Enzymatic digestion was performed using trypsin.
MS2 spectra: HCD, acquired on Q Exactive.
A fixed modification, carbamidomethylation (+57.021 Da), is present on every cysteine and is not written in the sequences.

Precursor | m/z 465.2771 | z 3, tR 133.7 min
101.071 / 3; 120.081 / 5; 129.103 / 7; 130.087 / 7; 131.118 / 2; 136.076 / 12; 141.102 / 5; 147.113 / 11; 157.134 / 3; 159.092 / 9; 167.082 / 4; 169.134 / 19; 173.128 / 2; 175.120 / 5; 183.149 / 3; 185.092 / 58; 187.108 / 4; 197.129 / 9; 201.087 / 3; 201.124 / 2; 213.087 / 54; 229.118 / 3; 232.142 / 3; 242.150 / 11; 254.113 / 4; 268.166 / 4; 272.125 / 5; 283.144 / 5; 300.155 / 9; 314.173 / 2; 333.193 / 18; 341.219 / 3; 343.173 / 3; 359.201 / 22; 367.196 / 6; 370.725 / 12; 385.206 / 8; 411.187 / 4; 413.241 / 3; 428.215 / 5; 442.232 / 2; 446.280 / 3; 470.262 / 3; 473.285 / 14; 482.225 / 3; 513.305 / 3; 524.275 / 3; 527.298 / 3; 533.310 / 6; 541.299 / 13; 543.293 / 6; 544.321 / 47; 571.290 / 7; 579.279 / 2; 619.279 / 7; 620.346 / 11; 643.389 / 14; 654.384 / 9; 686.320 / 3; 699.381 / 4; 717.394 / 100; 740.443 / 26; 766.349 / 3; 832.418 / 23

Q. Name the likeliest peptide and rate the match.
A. IQVEAIPVALQGR, probability 0.99

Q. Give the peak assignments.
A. 175.120 is y1, 232.142 is y2, 473.285 is y4, 544.321 is y5, 643.389 is y6, 740.443 is y7, 370.725 is y7^2+, 242.150 is b2, 341.219 is b3, 470.262 is b4, 541.299 is b5, 654.384 is b6, 343.173 is y3-17, 524.275 is b5-17, 513.305 is a5, 268.166 is int. PVA, 300.155 is int. VEA, 314.173 is int. EAI, 413.241 is int. VEAI, 428.215 is int. QVEA, 101.071 is imm. Q

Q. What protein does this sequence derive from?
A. Probable ATP-dependent RNA helicase DDX47 (DDX47, Q5ZLB0, Gallus gallus), residues 51 to 63.

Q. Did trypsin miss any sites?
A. Zero missed sites.

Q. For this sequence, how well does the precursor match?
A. Theory gives m/z 465.2769; the error is then +0.4 ppm.

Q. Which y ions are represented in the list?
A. y1, y2, y4, y5, y6 and y7.